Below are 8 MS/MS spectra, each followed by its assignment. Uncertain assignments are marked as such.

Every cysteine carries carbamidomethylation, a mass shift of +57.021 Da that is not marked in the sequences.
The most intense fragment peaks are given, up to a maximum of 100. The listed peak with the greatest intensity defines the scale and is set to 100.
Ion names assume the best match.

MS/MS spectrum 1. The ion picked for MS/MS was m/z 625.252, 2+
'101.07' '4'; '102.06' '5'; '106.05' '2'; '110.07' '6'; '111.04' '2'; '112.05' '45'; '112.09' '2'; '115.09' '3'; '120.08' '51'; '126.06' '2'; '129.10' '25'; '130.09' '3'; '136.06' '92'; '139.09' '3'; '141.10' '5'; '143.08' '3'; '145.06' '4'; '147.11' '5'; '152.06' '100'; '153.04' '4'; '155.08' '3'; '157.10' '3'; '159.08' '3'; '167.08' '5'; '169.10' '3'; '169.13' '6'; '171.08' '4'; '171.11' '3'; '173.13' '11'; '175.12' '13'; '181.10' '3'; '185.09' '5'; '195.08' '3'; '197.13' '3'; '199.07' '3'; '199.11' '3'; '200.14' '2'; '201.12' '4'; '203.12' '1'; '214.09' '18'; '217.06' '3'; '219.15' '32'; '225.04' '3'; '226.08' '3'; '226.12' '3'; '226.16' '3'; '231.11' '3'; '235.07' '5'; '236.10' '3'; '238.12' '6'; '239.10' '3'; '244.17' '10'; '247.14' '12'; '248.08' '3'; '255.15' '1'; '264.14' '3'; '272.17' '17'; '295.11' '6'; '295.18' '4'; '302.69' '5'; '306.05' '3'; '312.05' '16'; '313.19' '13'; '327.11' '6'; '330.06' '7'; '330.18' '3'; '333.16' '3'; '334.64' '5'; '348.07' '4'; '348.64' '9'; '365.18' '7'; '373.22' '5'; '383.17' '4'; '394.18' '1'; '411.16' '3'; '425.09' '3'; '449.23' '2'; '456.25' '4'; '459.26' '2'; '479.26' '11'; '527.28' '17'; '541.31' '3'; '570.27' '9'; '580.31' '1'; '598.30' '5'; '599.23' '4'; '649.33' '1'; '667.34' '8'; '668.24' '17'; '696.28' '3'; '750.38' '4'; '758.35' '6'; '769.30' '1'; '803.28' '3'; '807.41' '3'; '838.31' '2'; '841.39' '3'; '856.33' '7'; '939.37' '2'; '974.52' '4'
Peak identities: {"120.08": "F immonium", "129.10": "y(1)-H2O", "130.09": "y(1)-NH3", "147.11": "y(1)", "219.15": "a(2)", "226.16": "y(2)-H2O", "244.17": "y(2)", "247.14": "b(2)", "313.19": "y(3)-H3PO4", "330.18": "b(3)-CH4SO", "394.18": "b(3)", "411.16": "y(3)", "425.09": "internal PCS[Phospho]", "570.27": "y(5)-H3PO4", "668.24": "y(5)", "758.35": "y(7)-H3PO4", "769.30": "y(6)", "838.31": "y(7)-H2O", "856.33": "y(7)", "939.37": "y(8)-CH4SO"}
Interpretation: VFM[Oxidation]STPCS[Phospho]PK
Estimated probability: 99%
Lower-ranked matches: none found
Molecular formula: C50H81N12O19PS2
Share of listed intensity explained: 26%
Residues the ladder does not order: V1-F2, P6-C7

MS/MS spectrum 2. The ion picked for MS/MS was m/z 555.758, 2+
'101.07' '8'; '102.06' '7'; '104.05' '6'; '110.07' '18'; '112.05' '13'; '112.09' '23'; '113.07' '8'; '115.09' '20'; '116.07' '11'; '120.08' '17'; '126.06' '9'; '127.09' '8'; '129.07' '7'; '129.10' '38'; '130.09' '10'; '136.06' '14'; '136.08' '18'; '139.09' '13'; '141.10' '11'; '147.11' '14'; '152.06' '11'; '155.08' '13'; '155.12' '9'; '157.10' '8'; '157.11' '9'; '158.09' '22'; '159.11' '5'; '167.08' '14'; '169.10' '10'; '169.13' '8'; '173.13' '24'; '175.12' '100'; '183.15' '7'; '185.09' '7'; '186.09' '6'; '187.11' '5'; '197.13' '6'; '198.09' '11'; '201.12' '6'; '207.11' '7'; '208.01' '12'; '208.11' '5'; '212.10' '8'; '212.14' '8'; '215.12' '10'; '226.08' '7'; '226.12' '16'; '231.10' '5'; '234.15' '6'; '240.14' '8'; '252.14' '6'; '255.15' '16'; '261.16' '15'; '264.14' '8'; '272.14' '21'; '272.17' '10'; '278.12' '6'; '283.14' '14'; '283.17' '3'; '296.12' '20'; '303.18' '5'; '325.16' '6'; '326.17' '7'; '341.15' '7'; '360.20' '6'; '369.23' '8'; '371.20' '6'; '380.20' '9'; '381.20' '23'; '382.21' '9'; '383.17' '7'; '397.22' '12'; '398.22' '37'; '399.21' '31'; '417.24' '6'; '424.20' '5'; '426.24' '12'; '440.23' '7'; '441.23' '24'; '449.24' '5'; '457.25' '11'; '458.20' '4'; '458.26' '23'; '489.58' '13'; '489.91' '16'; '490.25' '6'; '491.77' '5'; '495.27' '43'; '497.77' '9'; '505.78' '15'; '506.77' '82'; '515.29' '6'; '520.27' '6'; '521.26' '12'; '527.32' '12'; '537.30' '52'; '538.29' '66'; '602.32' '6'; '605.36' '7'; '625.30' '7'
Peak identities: {"112.09": "R-NH3 immonium", "157.11": "y(1)-H2O", "158.09": "y(1)-NH3", "175.12": "y(1)", "226.12": "b(2)-H2O", "255.15": "y(2)-NH3", "272.17": "y(2)", "341.15": "b(3)-NH3", "506.77": "prec-H3PO4++"}
Interpretation: KDNRSAS[Phospho]PR
Estimated probability: 45%
Lower-ranked matches: KDNRS[Phospho]ASPR [35%]
These differ only in where the modification sits.

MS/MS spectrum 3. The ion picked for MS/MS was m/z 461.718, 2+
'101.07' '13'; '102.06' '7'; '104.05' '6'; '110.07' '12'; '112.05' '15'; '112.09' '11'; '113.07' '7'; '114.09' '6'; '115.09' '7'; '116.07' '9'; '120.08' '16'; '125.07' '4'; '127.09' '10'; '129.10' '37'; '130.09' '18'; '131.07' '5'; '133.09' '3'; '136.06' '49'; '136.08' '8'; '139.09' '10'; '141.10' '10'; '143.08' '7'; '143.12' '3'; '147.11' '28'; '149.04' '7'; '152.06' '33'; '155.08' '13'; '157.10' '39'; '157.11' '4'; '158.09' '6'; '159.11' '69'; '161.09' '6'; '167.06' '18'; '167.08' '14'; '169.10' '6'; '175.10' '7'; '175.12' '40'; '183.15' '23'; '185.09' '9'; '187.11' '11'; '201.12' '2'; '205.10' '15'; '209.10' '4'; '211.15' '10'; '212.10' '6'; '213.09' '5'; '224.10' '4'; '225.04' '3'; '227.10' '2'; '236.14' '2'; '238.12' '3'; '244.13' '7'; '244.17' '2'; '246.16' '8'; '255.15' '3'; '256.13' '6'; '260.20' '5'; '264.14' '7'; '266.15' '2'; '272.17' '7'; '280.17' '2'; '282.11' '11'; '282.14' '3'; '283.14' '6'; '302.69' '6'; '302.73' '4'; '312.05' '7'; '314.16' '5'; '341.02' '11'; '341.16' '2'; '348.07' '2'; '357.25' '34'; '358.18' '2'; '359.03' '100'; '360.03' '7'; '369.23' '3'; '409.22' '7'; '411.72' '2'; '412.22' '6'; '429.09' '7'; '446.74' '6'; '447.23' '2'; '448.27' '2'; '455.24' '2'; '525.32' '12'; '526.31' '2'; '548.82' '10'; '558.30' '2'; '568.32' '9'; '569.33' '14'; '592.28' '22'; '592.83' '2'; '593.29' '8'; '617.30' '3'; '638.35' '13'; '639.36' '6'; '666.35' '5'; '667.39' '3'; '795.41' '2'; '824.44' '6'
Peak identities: {"129.10": "y(1)-H2O", "130.09": "y(1)-NH3", "147.11": "y(1)", "159.11": "a(2)", "169.10": "b(2)-H2O", "187.11": "b(2)", "256.13": "b(3)-H3PO4", "260.20": "y(2)", "357.25": "y(3)", "569.33": "y(5)", "638.35": "y(6)-H3PO4"}
Interpretation: SVS[Phospho]PDPIK
Estimated probability: 90%
Lower-ranked matches: S[Phospho]VSPDPIK [5%]
These differ only in where the modification sits.
Molecular formula: C37H64N9O16P
Share of listed intensity explained: 23%
Residues the ladder does not order: S1-V2, P4-D5

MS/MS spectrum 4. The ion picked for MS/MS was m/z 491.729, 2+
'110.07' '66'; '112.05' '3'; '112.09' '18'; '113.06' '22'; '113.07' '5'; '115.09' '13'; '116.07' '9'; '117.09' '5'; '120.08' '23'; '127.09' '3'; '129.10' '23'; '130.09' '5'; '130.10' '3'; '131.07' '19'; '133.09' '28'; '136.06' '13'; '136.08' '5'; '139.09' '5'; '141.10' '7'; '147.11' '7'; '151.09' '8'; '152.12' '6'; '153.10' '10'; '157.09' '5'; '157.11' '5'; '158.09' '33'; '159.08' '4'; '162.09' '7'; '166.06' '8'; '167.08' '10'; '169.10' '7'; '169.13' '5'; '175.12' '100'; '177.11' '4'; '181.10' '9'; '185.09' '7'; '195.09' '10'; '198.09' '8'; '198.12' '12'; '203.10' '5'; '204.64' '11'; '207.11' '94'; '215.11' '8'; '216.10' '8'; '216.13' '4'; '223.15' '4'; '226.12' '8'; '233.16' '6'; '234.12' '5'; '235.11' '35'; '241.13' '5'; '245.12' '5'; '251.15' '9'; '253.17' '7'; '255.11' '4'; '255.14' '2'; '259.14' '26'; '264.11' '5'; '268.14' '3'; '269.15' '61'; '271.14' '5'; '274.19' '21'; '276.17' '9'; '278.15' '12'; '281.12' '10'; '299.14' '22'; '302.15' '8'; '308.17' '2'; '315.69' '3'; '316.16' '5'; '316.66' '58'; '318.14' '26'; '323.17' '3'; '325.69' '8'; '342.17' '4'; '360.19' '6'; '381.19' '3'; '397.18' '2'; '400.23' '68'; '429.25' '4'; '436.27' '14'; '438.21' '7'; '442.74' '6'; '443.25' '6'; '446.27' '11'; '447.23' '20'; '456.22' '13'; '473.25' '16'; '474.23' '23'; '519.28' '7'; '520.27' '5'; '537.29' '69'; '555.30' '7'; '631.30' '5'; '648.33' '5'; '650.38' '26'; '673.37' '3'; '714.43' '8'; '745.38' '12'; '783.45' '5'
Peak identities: {"110.07": "H immonium", "112.09": "R-NH3 immonium", "120.08": "F immonium", "157.11": "y(1)-H2O", "158.09": "y(1)-NH3", "175.12": "y(1)", "207.11": "a(2)", "223.15": "internal IH-CO", "234.12": "b(4)-H2O++", "235.11": "b(2)", "251.15": "internal IH", "269.15": "y(5)-H3PO4++", "274.19": "y(2)", "308.17": "internal IHG", "318.14": "y(5)++", "325.69": "y(6)-H3PO4++", "400.23": "y(4)-H3PO4", "442.74": "prec-H3PO4++", "443.25": "prec-H3PO4++ isotope", "537.29": "y(5)-H3PO4", "650.38": "y(6)-H3PO4"}
Interpretation: SFIHGS[Phospho]VR
Estimated probability: 99%
Lower-ranked matches: none found
Molecular formula: C40H64N13O14P
Share of listed intensity explained: 49%
Residues the ladder does not order: S1-F2, H4-S6

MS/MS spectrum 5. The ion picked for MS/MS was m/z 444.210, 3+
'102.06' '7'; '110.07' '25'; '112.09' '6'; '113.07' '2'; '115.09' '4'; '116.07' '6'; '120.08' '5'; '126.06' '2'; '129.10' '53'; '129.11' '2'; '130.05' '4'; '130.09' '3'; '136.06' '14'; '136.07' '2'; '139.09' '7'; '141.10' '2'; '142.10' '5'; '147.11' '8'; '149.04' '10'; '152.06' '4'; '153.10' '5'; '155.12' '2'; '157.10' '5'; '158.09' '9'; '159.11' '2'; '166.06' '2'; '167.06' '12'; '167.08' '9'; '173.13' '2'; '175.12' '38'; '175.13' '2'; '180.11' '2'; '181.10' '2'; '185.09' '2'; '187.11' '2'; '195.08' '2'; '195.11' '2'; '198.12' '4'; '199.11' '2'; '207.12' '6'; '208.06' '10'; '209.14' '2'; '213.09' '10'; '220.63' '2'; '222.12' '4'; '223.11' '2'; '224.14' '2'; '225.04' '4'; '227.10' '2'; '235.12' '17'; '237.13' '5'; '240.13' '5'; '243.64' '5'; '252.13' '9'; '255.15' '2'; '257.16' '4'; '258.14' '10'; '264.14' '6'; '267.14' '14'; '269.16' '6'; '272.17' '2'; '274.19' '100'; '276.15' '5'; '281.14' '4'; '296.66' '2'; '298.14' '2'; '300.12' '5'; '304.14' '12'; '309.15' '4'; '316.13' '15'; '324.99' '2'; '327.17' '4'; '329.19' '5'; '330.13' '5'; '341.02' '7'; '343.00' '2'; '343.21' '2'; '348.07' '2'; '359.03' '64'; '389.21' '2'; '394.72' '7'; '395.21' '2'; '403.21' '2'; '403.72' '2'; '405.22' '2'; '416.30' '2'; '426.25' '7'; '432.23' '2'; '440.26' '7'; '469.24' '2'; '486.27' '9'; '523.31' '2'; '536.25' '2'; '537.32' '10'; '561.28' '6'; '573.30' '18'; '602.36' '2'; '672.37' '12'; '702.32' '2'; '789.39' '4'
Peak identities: {"102.06": "a(1)", "110.07": "H immonium", "112.09": "R-NH3 immonium", "129.11": "R immonium", "130.05": "b(1)", "158.09": "y(1)-NH3", "175.12": "y(1)", "195.11": "y(3)++", "240.13": "b(2)-H2O", "243.64": "y(4)++", "257.16": "y(2)-NH3", "274.19": "y(2)", "281.14": "b(5)-H3PO4++", "300.12": "internal SPD", "327.17": "b(3)-H3PO4", "330.13": "b(5)++", "389.21": "y(3)", "405.22": "y(7)++", "469.24": "y(4)-NH3", "486.27": "y(4)", "561.28": "b(5)-H3PO4", "573.30": "y(5)", "672.37": "y(6)"}
Interpretation: [Acetyl]-SKS[Phospho]PHVSPDVR
Estimated probability: 85%
Lower-ranked matches: [Acetyl]-S[Phospho]KSPHVSPDVR [15%]
These differ only in where the modification sits.
Molecular formula: C53H88N17O21P
Share of listed intensity explained: 37%
Residues the ladder does not order: K2-P4

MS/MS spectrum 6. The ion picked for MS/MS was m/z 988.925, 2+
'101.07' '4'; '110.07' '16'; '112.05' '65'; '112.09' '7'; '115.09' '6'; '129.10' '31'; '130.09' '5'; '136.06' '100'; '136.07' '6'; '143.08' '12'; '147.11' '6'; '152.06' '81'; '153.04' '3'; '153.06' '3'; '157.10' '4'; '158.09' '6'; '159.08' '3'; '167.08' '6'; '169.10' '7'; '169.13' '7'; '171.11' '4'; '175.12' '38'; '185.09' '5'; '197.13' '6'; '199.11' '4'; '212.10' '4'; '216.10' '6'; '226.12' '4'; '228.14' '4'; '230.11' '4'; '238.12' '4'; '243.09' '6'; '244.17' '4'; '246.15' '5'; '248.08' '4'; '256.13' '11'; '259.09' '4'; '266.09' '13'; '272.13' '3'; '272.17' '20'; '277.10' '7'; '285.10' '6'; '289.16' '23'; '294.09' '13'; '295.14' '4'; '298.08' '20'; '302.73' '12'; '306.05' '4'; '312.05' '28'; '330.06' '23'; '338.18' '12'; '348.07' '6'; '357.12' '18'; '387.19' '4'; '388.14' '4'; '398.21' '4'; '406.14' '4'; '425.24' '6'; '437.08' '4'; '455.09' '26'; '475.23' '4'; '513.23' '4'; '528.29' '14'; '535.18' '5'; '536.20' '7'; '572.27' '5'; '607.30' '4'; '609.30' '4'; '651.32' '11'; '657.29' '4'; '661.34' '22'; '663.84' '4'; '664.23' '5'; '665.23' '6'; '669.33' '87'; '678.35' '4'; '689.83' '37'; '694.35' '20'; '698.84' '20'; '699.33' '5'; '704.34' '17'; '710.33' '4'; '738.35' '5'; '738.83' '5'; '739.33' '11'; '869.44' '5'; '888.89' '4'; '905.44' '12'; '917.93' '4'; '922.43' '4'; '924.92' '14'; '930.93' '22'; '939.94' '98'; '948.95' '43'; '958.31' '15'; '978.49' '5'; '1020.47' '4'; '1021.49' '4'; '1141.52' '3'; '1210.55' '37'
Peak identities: {"112.09": "R-NH3 immonium", "136.07": "Y immonium", "158.09": "y(1)-NH3", "175.12": "y(1)", "228.14": "b(2)", "272.13": "y(3)-NH3", "289.16": "y(3)", "475.23": "y(5)", "572.27": "y(6)", "651.32": "y(7)-H2O", "657.29": "y(12)++", "669.33": "y(7)", "689.83": "y(13)-H3PO4++", "738.35": "y(8)-H3PO4", "738.83": "y(13)++", "939.94": "prec-H3PO4++", "1141.52": "b(10)", "1210.55": "b(11)-H3PO4"}
Interpretation: LNSADYGYTRS[Phospho]PPGEGGR
Estimated probability: 98%
Lower-ranked matches: none found
Molecular formula: C80H122N25O32P
Share of listed intensity explained: 28%
Residues the ladder does not order: L1-N2, S3-D5, G7-R10, G14-E15

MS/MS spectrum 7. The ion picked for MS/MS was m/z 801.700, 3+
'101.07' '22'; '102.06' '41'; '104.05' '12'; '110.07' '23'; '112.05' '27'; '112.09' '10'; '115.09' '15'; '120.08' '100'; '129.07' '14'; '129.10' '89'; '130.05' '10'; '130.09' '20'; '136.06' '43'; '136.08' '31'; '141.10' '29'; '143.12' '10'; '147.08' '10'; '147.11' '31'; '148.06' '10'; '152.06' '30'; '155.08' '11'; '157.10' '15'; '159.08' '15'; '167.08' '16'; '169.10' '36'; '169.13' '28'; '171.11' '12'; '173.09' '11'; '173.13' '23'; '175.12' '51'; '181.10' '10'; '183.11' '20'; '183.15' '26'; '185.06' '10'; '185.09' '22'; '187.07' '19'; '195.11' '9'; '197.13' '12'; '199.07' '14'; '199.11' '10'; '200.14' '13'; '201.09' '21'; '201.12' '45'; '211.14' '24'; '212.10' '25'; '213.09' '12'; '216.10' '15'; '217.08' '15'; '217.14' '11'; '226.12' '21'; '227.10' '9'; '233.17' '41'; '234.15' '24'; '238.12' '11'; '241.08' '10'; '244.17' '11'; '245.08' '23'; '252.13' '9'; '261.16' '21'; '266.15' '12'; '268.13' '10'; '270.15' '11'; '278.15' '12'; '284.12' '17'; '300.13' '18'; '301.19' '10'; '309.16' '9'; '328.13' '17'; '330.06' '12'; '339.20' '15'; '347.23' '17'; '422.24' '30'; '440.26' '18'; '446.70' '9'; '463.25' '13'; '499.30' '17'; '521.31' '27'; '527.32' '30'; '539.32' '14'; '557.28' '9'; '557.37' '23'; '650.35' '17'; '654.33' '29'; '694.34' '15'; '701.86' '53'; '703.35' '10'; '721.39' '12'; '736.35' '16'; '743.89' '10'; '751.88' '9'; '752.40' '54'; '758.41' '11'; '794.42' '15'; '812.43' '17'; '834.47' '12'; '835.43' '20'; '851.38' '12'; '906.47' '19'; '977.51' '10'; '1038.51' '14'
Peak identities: {"101.07": "Q immonium", "110.07": "H immonium", "112.09": "R-NH3 immonium", "120.08": "F immonium", "175.12": "y(1)", "199.07": "b(2)", "328.13": "b(3)-H2O", "557.28": "y(5)", "694.34": "y(6)", "701.86": "y(14)++", "1038.51": "y(10)"}
Interpretation: [Gln->pyro-Glu]-QSFS[Phospho]SVSSQPPAVSSAVHGHSTR
Estimated probability: 15%
Lower-ranked matches: [Gln->pyro-Glu]-QSFSS[Phospho]VSSQPPAVSSAVHGHSTR [15%]; [Gln->pyro-Glu]-QSFSSVS[Phospho]SQPPAVSSAVHGHSTR [15%]; [Gln->pyro-Glu]-QSFSSVSS[Phospho]QPPAVSSAVHGHSTR [10%]
These differ only in where the modification sits.

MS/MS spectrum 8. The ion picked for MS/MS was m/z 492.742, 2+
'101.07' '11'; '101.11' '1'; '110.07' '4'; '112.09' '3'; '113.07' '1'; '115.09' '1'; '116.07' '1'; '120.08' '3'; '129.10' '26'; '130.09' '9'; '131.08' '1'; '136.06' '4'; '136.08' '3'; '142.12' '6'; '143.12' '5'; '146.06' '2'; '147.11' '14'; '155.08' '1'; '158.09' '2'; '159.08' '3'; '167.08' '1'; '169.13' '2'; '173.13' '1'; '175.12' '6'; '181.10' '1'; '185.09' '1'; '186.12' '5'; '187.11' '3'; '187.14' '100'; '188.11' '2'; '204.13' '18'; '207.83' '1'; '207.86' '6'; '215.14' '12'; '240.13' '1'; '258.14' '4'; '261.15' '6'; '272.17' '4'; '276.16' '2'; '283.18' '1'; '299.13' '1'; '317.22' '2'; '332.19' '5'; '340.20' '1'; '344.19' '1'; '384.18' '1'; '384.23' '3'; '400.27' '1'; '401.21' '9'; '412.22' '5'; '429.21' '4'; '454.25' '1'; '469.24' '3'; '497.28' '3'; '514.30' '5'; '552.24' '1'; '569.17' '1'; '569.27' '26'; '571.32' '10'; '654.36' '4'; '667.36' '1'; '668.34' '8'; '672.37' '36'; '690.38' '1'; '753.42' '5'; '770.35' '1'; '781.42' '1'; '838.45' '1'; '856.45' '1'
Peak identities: {"101.11": "K immonium", "129.10": "y(1)-H2O", "130.09": "y(1)-NH3", "131.08": "internal TG-CO", "147.11": "y(1)", "159.08": "internal TG", "186.12": "y(2)-H2O", "187.11": "y(2)-NH3", "187.14": "a(2)", "204.13": "y(2)", "215.14": "b(2)", "261.15": "y(3)", "332.19": "y(4)", "401.21": "y(5)-H3PO4", "514.30": "y(6)-H3PO4", "571.32": "y(7)-H3PO4", "672.37": "y(8)-H3PO4", "770.35": "y(8)"}
Interpretation: TITGLS[Phospho]AGGK
Estimated probability: 98%
Lower-ranked matches: none found
Molecular formula: C38H70N11O17P
Share of listed intensity explained: 63%
Residues the ladder does not order: T1-I2, T3-S6

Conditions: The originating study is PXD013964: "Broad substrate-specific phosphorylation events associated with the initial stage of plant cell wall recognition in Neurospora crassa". Organism(s): Neurospora crassa. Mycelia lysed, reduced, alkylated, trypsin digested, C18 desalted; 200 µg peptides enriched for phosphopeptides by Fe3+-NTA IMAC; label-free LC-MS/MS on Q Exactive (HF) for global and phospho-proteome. The proteins had been digested by trypsin.